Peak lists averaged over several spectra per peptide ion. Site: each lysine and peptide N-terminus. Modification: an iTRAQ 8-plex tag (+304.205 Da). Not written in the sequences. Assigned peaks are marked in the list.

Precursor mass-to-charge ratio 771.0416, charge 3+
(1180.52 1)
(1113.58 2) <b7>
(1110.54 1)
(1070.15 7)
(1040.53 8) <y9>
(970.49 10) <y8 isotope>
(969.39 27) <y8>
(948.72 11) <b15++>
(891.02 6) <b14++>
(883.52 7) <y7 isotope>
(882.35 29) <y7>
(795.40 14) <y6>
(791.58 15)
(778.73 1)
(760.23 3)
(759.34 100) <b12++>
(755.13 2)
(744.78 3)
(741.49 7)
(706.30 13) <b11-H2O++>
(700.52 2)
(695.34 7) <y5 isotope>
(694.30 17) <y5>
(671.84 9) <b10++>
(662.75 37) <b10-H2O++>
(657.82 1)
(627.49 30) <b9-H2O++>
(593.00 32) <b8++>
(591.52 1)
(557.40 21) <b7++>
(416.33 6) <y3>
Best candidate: QHEGDLEASASSTYDLQR
P(correct): 0.99
Modified residues: only the fixed ones | Elemental formula: C89[13C]7H151N28[15N]O37 | Theoretical neutral mass: 2310.1031 Da | Intensity explained: 90% | From protein: Large ribosomal subunit protein P3y (RPP3B, Q9LVC9) | Position in protein: 19-36 | Organism: Arabidopsis thaliana | Order not shown by the fragments: Q1-E7, L16-R18

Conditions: The sample is from Arabidopsis thaliana. Spectra were acquired by CID fragmentation. MS2 resolution: low (0.5 m/z tolerance).